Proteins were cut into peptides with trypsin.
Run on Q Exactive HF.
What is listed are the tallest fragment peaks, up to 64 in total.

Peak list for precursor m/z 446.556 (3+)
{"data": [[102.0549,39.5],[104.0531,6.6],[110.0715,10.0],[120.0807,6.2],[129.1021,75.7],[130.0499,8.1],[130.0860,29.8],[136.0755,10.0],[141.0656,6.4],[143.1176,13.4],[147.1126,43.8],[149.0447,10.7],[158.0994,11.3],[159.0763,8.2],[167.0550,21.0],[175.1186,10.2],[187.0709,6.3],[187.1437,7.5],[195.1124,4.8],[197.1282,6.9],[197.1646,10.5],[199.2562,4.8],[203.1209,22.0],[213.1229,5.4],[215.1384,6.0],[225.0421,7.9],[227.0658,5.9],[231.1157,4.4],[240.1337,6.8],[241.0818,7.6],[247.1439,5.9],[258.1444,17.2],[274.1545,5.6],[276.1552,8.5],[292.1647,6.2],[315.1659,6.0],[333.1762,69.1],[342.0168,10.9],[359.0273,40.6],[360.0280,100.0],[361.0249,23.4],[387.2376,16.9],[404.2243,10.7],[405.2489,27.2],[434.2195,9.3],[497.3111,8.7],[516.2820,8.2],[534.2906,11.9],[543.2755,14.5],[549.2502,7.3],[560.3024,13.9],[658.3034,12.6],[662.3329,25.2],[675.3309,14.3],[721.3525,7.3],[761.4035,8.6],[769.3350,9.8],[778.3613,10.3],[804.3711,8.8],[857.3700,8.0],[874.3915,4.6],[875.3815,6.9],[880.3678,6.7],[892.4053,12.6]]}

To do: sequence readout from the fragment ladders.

Given a precursor m/z of 446.556 and a charge of 3+, the neutral mass equals 1336.646 Da.

y ions, from the C-terminus, starting at water plus a proton (19.018):
y1 147.1126: +128.0948 = K
y2 276.1552: +129.0426 = E
y3 333.1762: +57.0210 = G
y5 560.3024: +227.1262 = maybe A + R, or L/I + N, or Q + V; order not shown
y6 675.3309: +115.0285 = D
y7 804.3711: +129.0402 = E
From the final y ion to the full peptide (MH+): 533.28 = a stretch of undetermined residues

Start at 1.007 (a proton) and follow the b series from the N-terminus:
b2 292.1647: +291.1574 = maybe K + Y; order not shown
b3 405.2489: +113.0842 = L/I
b4 534.2906: +129.0417 = E
b6 778.3613: +244.0707 = maybe D + E, or M(+15.99) + P; order not shown
b7 892.4053: +114.0440 = N

Between the cleavages of b 892.4053 and y 333.1762, by the precursor mass: 113.08 = L/I

From these steps alone: <gap 291.1574>LEEDNLGEK. I and L are not distinguished.

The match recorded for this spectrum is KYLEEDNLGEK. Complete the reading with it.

291.1574 Da is KY, whose residues add up to 291.158.
Calculated mass 1336.651 Da; observed 1336.646 Da.

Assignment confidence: 0.99
Identified fragments: {"y_1-H2O": 129.10, "y_3": 333.18, "y_1": 147.11, "Imm-E": 102.05, "y_1-NH3": 130.09, "b_3": 405.25, "y_2-H2O": 258.14, "b_3-H2O": 387.24, "y_5-NH3": 543.28, "y_6": 675.33, "y_5": 560.30, "y_6-NH3": 658.30, "b_7": 892.41, "b_4": 534.29, "b_6": 778.36, "Imm-Y": 136.08, "y_7": 804.37, "y_2": 276.16, "b_4-H2O": 516.28, "b_7-NH3": 875.38, "b_2": 292.16, "y_3-H2O": 315.17, "b_2-H2O": 274.15, "b_7-H2O": 874.39}